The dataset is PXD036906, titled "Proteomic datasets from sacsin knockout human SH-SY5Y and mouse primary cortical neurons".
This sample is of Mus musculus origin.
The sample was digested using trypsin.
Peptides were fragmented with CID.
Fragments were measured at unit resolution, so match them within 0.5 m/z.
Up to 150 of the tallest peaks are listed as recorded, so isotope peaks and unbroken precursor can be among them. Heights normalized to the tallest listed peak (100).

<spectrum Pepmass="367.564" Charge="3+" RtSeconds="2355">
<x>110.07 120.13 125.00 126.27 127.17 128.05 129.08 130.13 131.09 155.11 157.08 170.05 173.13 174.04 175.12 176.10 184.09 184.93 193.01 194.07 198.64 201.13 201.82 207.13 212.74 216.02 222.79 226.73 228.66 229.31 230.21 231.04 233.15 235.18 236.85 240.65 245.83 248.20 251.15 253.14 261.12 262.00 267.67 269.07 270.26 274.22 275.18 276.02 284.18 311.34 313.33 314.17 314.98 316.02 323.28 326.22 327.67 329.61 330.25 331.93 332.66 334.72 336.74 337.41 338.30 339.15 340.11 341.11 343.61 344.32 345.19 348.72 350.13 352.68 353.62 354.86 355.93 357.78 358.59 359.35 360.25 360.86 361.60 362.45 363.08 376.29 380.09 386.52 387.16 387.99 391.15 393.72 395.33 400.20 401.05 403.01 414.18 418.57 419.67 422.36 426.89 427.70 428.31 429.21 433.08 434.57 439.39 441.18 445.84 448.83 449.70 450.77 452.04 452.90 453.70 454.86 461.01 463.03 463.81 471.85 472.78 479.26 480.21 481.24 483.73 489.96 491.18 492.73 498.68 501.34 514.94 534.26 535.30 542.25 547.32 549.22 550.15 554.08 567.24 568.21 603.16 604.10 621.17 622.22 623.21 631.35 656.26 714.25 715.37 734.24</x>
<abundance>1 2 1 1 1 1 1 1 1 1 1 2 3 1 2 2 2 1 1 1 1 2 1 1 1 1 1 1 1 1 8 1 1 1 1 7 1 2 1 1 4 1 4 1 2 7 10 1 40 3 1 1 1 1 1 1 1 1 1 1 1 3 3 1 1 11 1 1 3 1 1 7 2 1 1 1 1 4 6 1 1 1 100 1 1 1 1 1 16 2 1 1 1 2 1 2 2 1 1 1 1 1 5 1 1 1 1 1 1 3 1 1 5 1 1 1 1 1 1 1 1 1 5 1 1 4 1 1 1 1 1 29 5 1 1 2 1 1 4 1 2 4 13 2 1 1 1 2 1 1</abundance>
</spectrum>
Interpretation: [+229.1629]-HLSFIVR [0.99]
Modifications: a TMT 6/10/11-plex tag on the N-terminus; Elemental formula: C49[13C]4H86N13[15N]O11; Share of listed intensity explained: 67%; Cleavages seen: 5 of 6; Neutral mass: 1099.670 Da
Peaks accounted for: 120.13 -> immonium F; 184.09 -> b1^2; 240.65 -> b2^2; 267.67 -> y4^2; 274.22 -> y2; 275.18 -> b3-18^2; 284.18 -> b3^2; 311.34 -> y5^2; 339.15 -> a1; 357.78 -> b4^2; 361.60 -> parent-18^3; 387.16 -> y3; 387.99 -> y3+i; 414.18 -> b5^2; 480.21 -> b2; 481.24 -> b2+i; 534.26 -> y4; 535.30 -> y4+i; 549.22 -> b3-18; 550.15 -> b3-18+i; 567.24 -> b3; 568.21 -> b3+i; 621.17 -> y5; 622.22 -> y5+i